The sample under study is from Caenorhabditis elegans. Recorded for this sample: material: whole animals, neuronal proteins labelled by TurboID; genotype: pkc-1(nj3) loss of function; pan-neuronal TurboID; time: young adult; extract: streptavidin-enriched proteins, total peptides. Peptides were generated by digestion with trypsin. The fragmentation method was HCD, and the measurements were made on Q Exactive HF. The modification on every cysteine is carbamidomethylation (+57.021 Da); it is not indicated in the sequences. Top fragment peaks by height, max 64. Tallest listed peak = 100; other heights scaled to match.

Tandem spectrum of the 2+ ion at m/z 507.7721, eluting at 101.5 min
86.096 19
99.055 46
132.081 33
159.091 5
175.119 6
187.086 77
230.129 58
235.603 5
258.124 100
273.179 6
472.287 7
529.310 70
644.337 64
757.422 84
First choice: AWLDGPLSR
Match confidence: near certain, 99%
Modifications: none
Theoretical neutral mass: 1013.5294 Da
Mass error: +0.2 ppm
Share of listed intensity explained: 71%
Cleavages seen: 5 of 8
Protein match: Acetyl-CoA carboxylase (pod-2, H2L0M0)
Residues: 1066-1074
Organism: Caenorhabditis elegans
Peak identities: {"L/I immonium": 86.096, "W immonium": 159.091, "y1": 175.119, "a2": 230.129, "b2": 258.124, "y4": 472.287, "y5": 529.310, "y6": 644.337, "y7": 757.422}